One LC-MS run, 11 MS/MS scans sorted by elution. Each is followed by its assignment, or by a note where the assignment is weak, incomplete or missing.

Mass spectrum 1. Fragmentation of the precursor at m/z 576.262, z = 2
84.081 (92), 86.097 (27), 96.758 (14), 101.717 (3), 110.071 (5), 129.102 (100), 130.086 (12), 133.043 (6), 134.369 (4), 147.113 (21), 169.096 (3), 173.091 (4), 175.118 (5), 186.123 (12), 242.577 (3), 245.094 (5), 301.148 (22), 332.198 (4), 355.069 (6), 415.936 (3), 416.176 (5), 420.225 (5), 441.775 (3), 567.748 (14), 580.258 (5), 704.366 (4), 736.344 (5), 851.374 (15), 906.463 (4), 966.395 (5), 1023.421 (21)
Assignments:
- y_1 +K, 147.113
- y_3 +C[Carbamidomethyl]I, 420.225
- y_4 +C[Carbamidomethyl], 580.258
- y_6 +GV, 736.344
- y_7 +D, 851.374
- y_8 +N[Deamidated], 966.395
- y_9 +G, 1023.421
- b_2 +KG, 186.123
- b_3 +N[Deamidated], 301.148
- b_4 +D, 416.176
- y_1-18, 129.102
- y_1-17, 130.086
- b_2-17, 169.096
- parent-17^2, 567.748
- immonium K-17, 84.081
- immonium L/I, 86.097
- immonium C(cam), 133.043
Proposed peptides:
- KGN[Deamidated]DGVC[Carbamidomethyl]C[Carbamidomethyl]IK [firm, 99%]

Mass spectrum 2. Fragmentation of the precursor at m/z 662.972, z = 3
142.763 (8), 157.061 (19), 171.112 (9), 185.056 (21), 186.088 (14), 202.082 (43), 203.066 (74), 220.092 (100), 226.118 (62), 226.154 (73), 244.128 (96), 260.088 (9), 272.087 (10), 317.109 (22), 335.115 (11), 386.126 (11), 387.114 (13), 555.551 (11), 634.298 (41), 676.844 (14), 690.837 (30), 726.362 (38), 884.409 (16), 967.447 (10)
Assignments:
- y_2 +SN, 220.092
- y_3 +D, 335.115
- b_2 +KD, 244.128
- b_12^2, 634.298
- b_13^2 +I, 690.837
- b_14^2 +A, 726.362
- b_17^2 +NSD, 884.409
- y_2-18, 202.082
- y_2-17, 203.066
- y_3-18, 317.109
- b_2-18, 226.118
- int. GI, 171.112
- int. AN, 186.088
- int. PK, 226.154
- int. SN[Deamidated]G, 260.088
Proposed peptides:
- KDPKPNQEASN[Deamidated]GIANSDSN [fair, 70%]
- KDPKPN[Deamidated]QEASNGIANSDSN [speculative, 15%]
- something unlisted [speculative, 15%]
Same sequence; the site is what is uncertain.

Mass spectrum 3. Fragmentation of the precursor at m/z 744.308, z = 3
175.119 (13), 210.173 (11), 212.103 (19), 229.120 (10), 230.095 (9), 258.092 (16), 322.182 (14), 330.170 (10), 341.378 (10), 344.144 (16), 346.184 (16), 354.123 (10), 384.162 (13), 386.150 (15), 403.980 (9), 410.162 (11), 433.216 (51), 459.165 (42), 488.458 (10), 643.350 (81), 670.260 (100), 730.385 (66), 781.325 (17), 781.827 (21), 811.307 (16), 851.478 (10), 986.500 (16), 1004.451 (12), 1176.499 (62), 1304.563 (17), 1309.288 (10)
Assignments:
- y_1 +R, 175.119
- y_3 +GN, 346.184
- y_4 +S, 433.216
- y_6 +PL, 643.350
- y_6^2, 322.182
- y_7 +S, 730.385
- y_10 +GGC[Carbamidomethyl], 1004.451
- y_12 +N[Deamidated]G, 1176.499
- y_13 +Q, 1304.563
- y_15^2 +PC[Carbamidomethyl], 781.325
- b_2 +NP, 212.103
- b_4 +C[Carbamidomethyl]S, 459.165
- b_6 +PN, 670.260
- b_3-18, 354.123
- a_3, 344.144
- int. PC[Carbamidomethyl]-28, 230.095
- int. PC[Carbamidomethyl], 258.092
- int. PC[Carbamidomethyl]Q, 386.150
- y_15^2+i, 781.827
Proposed peptides:
- NPC[Carbamidomethyl]SPNPC[Carbamidomethyl]QN[Deamidated]GGGC[Carbamidomethyl]SPLSGNR [good, 95%]

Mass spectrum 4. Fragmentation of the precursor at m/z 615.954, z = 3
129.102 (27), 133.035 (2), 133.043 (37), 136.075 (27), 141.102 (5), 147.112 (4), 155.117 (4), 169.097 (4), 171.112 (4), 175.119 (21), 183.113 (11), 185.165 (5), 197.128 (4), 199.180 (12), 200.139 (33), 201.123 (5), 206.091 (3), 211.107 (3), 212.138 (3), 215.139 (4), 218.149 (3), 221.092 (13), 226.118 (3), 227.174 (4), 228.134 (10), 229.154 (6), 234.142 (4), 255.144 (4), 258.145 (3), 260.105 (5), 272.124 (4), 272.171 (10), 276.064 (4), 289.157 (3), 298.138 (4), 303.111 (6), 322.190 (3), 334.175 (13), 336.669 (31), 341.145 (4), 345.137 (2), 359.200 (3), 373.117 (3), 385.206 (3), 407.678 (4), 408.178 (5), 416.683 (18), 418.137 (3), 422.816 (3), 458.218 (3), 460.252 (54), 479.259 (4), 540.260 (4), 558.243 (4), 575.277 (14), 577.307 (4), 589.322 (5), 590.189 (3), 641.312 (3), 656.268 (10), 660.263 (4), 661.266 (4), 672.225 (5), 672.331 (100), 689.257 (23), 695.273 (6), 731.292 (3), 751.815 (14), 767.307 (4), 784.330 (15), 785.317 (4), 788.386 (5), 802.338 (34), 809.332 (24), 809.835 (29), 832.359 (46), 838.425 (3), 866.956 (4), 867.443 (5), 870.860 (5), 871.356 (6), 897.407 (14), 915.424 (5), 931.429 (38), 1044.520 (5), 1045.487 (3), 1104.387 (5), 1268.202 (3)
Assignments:
- y_1 +R, 175.119
- y_2 +P, 272.171
- y_3 +S, 359.200
- y_4 +T, 460.252
- y_5 +D, 575.277
- y_6 +P, 672.331
- y_6^2, 336.669
- y_7 +C[Carbamidomethyl], 832.359
- y_7^2, 416.683
- y_8 +V, 931.429
- y_9 +I, 1044.520
- b_3 +AAC[Carbamidomethyl], 303.111
- b_4 +D, 418.137
- b_6 +N[Deamidated]G, 590.189
- b_7 +V, 689.257
- b_8 +I, 802.338
- b_9 +I, 915.424
- y_2-17, 255.144
- y_5-17, 558.243
- y_7-18^2, 407.678
- b_7-17, 672.225
- b_8-18, 784.330
- b_8-17, 785.317
- b_9-18, 897.407
- int. II-28, 199.180
- int. II, 227.174
- int. VC[Carbamidomethyl], 260.105
- int. N[Deamidated]GV, 272.124
- int. C[Carbamidomethyl]D, 276.064
- int. C[Carbamidomethyl]PD, 373.117
- int. N[Deamidated]GVI, 385.206
- immonium C(cam), 133.043
Proposed peptides:
- AAC[Carbamidomethyl]DN[Deamidated]GVIIVC[Carbamidomethyl]PDTSPR [good, 95%]

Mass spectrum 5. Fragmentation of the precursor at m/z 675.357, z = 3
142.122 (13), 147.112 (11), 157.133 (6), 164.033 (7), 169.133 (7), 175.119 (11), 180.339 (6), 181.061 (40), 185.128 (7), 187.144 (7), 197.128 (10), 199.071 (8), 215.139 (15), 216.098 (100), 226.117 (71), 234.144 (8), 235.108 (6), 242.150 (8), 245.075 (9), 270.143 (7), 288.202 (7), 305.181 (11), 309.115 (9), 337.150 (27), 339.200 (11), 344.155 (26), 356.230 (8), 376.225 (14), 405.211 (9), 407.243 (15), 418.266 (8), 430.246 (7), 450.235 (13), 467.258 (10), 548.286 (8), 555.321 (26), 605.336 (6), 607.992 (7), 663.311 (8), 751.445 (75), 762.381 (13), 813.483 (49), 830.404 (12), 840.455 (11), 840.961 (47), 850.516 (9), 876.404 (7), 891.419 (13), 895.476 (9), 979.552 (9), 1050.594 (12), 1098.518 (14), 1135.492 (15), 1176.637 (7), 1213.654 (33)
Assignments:
- y_1 +K, 147.112
- y_2 +S, 234.144
- y_3 +A, 305.181
- y_4 +L, 418.266
- y_5 +H, 555.321
- y_7 +PV, 751.445
- y_7^2, 376.225
- y_8 +V, 850.516
- y_9 +E, 979.552
- y_10 +A, 1050.594
- y_11 +Y, 1213.654
- y_15^2, 840.455
- b_2 +SQ, 216.098
- b_3 +Q, 344.155
- b_2-17, 199.071
- int. LA-28, 157.133
- int. VP-28, 169.133
- int. LA, 185.128
- int. VP, 197.128
- int. QP, 226.117
- int. YA, 235.108
- int. QL, 242.150
- int. PQL, 339.200
- int. LQY, 405.211
- int. QPQL, 467.258
- int. PVHLAS, 605.336
- y_15^2+i, 840.961
Proposed peptides:
- SQQPQLQYAEVPVHLASK as its M+1 isotope [good, 95%]

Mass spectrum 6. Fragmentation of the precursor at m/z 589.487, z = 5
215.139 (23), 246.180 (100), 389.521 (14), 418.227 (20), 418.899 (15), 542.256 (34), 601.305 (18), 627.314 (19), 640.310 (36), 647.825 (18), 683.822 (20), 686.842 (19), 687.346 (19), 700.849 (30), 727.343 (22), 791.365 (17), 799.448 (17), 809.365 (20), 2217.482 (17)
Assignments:
- y_2 +VK, 246.180
- y_4 +GD, 418.227
- y_7 +EDF, 809.365
- y_11^2, 640.310
- y_12^2 +S, 683.822
- y_13^2 +S, 727.343
- b_9-18^2, 542.256
- b_11-18^2, 627.314
- b_12-18^2, 700.849
- a_2, 215.139
Proposed peptides:
- EIDSDKLYHIGFASSDNLKEDFGDVK as its M+1 isotope [tentative, 60%]
- something unlisted [tentative, 40%]

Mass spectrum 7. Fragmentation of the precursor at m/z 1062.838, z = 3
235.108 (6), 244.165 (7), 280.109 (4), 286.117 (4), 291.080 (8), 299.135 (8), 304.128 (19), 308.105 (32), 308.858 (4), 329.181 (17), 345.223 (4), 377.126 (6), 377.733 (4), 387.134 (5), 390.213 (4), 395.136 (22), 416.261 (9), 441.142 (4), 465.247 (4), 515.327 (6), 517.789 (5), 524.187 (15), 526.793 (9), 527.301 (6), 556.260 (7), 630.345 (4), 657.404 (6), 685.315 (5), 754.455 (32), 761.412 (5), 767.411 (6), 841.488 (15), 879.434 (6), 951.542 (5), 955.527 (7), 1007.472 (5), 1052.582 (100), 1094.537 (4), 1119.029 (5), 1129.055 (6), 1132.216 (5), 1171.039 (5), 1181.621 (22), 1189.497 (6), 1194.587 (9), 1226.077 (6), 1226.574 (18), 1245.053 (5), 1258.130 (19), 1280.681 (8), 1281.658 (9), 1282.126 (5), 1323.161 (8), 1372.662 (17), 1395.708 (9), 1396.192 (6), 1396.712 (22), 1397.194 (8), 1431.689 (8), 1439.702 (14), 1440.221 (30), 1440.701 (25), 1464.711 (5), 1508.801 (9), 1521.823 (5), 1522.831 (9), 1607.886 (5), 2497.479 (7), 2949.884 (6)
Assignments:
- y_3 +GLR, 345.223
- y_4 +A, 416.261
- y_5 +V, 515.327
- y_7 +AA, 657.404
- y_8 +P, 754.455
- y_8^2, 377.733
- y_9 +S, 841.488
- y_10 +N, 955.527
- y_11 +P, 1052.582
- y_11^2, 526.793
- y_12 +E, 1181.621
- y_13 +V, 1280.681
- y_14 +D, 1395.708
- y_15 +L, 1508.801
- y_16 +V, 1607.886
- y_24^2, 1258.130
- y_26^2 +FE, 1396.192
- y_27^2 +S, 1439.702
- b_2 +FC[Carbamidomethyl], 308.105
- b_3 +S, 395.136
- y_11-18^2, 517.789
- b_3-18, 377.126
- b_4-18, 524.187
- a_2, 280.109
- int. SF, 235.108
- int. PNS, 299.135
- int. HVLD, 465.247
- y_14+i, 1396.712
Proposed peptides:
- FC[Carbamidomethyl]SFEGANENVWHVLDVEPNSPAAVAGLR as its M+1 isotope [good, 85%]
- something unlisted [speculative, 15%]

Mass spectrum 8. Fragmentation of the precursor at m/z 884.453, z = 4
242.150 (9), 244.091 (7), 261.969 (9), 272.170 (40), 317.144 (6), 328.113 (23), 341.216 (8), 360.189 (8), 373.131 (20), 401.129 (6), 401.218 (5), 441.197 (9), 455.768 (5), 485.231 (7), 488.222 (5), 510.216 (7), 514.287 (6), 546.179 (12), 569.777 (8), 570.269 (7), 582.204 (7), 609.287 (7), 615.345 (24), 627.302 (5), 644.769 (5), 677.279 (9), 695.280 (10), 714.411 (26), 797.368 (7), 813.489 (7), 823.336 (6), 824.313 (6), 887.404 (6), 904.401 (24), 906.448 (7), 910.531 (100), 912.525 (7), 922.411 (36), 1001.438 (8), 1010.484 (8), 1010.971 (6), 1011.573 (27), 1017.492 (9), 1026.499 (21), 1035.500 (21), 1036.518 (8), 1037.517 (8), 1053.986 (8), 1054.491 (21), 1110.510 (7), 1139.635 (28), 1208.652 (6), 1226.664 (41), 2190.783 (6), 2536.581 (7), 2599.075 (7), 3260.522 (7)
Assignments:
- y_2 +PR, 272.170
- y_3 +E, 401.218
- y_4 +L, 514.287
- y_5 +T, 615.345
- y_6 +V, 714.411
- y_7 +V, 813.489
- y_8 +P, 910.531
- y_8^2, 455.768
- y_9 +T, 1011.573
- y_11 +GA, 1139.635
- y_12 +S, 1226.664
- b_5, 582.204
- b_6 +I, 695.280
- b_7 +Q, 823.336
- b_8 +V, 922.411
- b_9 +L, 1035.500
- y_12-18, 1208.652
- b_4-18, 401.129
- b_6-18, 677.279
- b_8-18, 904.401
- b_9-18, 1017.492
- int. IQ, 242.150
- int. SGAT, 317.144
- int. PDD, 328.113
- int. IQV, 341.216
- int. PVY, 360.189
- int. PDDL, 441.197
Proposed peptides:
- ESDSYIQVLPVYPDDLSVTSVSGATPVVTLEPR as its M+1 isotope [good, 90%]

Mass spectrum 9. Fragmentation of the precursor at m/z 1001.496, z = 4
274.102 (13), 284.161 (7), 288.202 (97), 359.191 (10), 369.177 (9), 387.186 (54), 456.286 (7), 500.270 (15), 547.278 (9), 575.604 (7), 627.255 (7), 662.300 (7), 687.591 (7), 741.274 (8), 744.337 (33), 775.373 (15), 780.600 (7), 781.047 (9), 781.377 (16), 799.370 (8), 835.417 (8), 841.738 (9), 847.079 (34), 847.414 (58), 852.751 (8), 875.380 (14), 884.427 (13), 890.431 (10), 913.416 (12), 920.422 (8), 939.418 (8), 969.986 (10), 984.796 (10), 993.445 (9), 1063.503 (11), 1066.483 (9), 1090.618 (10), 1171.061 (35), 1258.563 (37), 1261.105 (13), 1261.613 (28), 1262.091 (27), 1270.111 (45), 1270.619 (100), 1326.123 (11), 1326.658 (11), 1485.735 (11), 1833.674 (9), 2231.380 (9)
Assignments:
- y_2 +IR, 288.202
- y_5 +SGD, 547.278
- y_6 +D, 662.300
- y_7 +H, 799.370
- y_9 +GG, 913.416
- y_21^2, 1171.061
- y_21^3, 781.047
- y_23^2 +PT, 1270.111
- y_23^3, 847.079
- b_3 +GSE, 274.102
- b_4 +I, 387.186
- b_5 +I, 500.270
- y_23-18^2, 1261.105
- y_23-17^2, 1261.613
- y_24-17^2, 1326.123
- b_4-18, 369.177
- a_4, 359.191
- y_21^3+i, 781.377
- y_23^3+i, 847.414
- y_23^2+i, 1270.619
Proposed peptides:
- GSEIILDYAATSLEPTPINLTNHTYFNLGGHDSGDIR as its M+1 isotope [good, 90%]

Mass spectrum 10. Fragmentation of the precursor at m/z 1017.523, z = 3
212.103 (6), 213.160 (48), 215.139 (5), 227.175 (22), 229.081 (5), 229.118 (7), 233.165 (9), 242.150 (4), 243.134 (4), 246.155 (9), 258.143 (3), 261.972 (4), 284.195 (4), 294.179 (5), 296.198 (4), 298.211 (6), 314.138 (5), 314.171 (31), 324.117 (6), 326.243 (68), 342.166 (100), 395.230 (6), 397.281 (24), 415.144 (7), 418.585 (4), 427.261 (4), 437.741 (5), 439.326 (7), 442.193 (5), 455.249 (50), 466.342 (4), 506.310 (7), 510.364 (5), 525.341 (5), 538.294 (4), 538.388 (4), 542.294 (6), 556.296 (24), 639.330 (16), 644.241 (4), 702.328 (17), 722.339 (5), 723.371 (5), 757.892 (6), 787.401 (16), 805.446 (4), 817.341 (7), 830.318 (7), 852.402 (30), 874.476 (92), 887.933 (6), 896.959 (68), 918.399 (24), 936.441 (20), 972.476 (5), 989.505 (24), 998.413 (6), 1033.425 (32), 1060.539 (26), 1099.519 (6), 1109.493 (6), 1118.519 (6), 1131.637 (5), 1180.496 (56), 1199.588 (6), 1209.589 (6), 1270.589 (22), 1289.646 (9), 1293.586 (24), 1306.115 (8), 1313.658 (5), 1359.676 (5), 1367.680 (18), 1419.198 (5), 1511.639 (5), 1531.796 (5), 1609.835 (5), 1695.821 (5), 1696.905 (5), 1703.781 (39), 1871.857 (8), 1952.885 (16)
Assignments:
- y_2 +FK, 294.179
- y_3 +T, 395.230
- y_4 +F, 542.294
- y_5 +C[Carbamidomethyl], 702.328
- y_7 +TD, 918.399
- y_8 +D, 1033.425
- y_9 +F, 1180.496
- y_10 +I, 1293.586
- b_2 +VI, 213.160
- b_3 +L, 326.243
- b_4 +L, 439.326
- b_5 +A, 510.364
- int. LAG, 242.150
- int. LLA, 298.211
Proposed peptides:
- VILLAGATTEKPLDDAFIFDTDC[Carbamidomethyl]FTFK as its M+2 isotope [good, 90%]

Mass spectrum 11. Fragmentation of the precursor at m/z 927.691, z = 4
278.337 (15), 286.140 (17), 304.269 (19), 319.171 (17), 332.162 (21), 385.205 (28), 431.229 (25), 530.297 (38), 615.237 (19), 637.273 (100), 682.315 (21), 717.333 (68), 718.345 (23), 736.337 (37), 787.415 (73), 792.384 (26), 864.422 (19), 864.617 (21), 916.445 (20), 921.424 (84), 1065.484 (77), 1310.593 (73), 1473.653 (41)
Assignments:
- y_3 +GSR, 319.171
- y_6 +C[Carbamidomethyl]SA, 637.273
- y_7 +V, 736.337
- y_9 +GQ, 921.424
- y_12 +FNQ, 1310.593
- y_13 +Y, 1473.653
- b_3 +SPF, 332.162
- b_4 +V, 431.229
- b_5 +V, 530.297
- b_7 +FD, 792.384
- b_10 +SAD, 1065.484
- int. VEG, 286.140
- int. VEGV, 385.205
Proposed peptides:
- SPFVVFDSADLDSAVEGVVDAIYFNQGQVC[Carbamidomethyl]SAGSR as its M+1 isotope [good, 90%]

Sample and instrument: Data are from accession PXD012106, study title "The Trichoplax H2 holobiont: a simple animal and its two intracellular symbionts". This sample is of Trichoplax sp. H2 origin. Sample details: material: whole animals. Cleaved with trypsin. Note that the data were acquired on Q Exactive with HCD fragmentation.